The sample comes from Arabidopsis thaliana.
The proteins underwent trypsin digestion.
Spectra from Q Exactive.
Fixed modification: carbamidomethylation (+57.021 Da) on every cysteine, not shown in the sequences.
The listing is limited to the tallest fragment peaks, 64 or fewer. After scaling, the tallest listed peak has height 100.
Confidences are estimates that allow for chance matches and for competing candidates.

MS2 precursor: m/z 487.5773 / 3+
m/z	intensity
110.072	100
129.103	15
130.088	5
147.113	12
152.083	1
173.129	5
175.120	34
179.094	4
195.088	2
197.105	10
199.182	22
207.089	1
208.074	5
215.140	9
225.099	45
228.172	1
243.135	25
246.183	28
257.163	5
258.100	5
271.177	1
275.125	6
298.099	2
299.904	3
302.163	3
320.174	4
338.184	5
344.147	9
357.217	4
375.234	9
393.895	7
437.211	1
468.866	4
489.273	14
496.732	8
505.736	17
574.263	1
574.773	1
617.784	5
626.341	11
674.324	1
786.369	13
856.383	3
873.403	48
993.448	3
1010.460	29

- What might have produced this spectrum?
  ILSHHSCHNSIR - firm, 99%

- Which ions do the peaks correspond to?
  {"110.072": "imm. H", "873.403": "y7", "225.099": "int(SH)", "175.120": "y1", "1010.460": "y8", "199.182": "a2", "505.736": "y8++", "489.273": "y4", "786.369": "y6", "626.341": "y5", "197.105": "int(SH-CO)", "375.234": "y3", "496.732": "y8-H2O++", "275.125": "int(HH)", "617.784": "y10++", "338.184": "b6++", "856.383": "y7-NH3", "993.448": "y8-NH3", "298.099": "int(CH)", "674.324": "y11++", "207.089": "int(SH-H2O)", "271.177": "y2-NH3", "574.263": "y9++", "437.211": "y7++"}

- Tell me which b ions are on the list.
  b6.

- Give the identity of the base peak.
  For m/z 110.072, the assignment is imm. H: the immonium ion of histidine.

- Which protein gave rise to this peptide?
  Tetratricopeptide repeat (TPR)-like superfamily protein (TRAPPC8, F4KCR0), residues 1093 to 1104 (not unique: other genes encoding it, 4).

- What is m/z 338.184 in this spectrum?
  The peak at m/z 338.184 is the ion b6++, which here means the first 6 residues (ILSHHS), charge 2+.